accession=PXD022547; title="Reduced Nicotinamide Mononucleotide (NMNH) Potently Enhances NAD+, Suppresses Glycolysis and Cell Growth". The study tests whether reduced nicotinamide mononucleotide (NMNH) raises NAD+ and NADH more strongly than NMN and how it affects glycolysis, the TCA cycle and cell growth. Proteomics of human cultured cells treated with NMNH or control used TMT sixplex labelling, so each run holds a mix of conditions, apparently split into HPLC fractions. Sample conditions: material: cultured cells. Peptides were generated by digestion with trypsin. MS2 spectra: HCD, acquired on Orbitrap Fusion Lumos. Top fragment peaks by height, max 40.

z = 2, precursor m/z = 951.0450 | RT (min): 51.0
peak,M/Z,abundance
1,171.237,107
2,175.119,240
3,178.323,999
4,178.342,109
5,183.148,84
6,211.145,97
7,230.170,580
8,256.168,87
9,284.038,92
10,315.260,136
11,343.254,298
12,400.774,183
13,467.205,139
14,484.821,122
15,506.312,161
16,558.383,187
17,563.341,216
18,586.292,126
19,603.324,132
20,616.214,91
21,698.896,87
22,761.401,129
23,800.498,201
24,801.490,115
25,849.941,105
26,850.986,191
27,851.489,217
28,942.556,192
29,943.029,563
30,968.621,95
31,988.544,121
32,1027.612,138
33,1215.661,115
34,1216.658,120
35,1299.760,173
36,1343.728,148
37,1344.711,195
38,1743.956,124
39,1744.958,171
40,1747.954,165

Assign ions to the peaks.
y1 175.119, y5 603.324, y7 761.401, y11 1215.661, y12 1343.728, y13++ 850.986, b3 558.383, b5 800.498, b7 1027.612, y5-NH3 586.292, cleaved tag 230.170, y13++ isotope 851.489, y11 isotope 1216.658

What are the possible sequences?
SLK[TMT6plex]QNINLSAPIMSR, near certain

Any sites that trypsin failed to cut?
1 found, after K3.

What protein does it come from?
DNA replication licensing factor MCM6 (MCM6, Q14566), residues 515 to 529.